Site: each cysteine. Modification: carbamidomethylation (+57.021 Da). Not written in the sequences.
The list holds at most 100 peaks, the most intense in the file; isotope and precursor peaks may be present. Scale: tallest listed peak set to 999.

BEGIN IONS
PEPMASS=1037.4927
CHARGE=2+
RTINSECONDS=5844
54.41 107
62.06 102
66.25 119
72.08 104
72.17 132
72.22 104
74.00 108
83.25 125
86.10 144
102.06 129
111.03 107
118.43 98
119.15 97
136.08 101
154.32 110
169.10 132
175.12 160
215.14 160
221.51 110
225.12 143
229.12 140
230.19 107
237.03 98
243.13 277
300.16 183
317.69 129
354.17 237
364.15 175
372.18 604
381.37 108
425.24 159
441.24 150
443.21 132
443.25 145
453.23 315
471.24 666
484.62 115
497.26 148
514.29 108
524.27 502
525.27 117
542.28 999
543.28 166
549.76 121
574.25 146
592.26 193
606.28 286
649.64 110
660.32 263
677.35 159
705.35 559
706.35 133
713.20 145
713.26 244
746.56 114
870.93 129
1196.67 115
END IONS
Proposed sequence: EIEVAYPAASETDYNFVR
Confidence: good, 90%
Other possibilities: none close
PTMs: none | Elemental formula: C93H136N22O32 | Mass error: +0.8 ppm | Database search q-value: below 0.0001 | Protein match: 2-isopropylmalate synthase (CNAG_05496, J9VZR6) | Species: Cryptococcus neoformans | Precursor neutral mass: 2072.971 Da | Residues whose order the peaks leave open: E1-I2, P7-V17
Interpreted peaks:
ion	m/z
immonium V	72.08
immonium L/I	86.10
a1	102.06
immonium Y	136.08
int PA	169.10
y1	175.12
a2	215.14
b2-H2O	225.12
int EV	229.12
b2	243.13
int EVA	300.16
b3-H2O	354.17
b3	372.18
a4	443.25
b4-H2O	453.23
b4	471.24
a5	514.29
b5-H2O	524.27
b5	542.28
b5 iso1	543.28
a6	677.35
b6	705.35
b6 iso1	706.35

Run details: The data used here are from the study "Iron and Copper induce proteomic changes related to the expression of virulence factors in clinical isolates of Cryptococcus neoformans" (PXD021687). Species: Cryptococcus neoformans VNI. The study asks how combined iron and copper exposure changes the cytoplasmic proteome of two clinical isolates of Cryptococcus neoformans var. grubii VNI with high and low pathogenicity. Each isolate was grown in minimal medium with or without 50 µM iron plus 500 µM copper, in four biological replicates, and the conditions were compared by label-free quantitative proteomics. Recorded for this sample: strain: clinical isolate 2807 (VNI); material: cytoplasmic protein extract of yeast cells; medium: minimal medium. Proteolysis was carried out with trypsin. The experiment used Q Exactive HF as its mass spectrometer.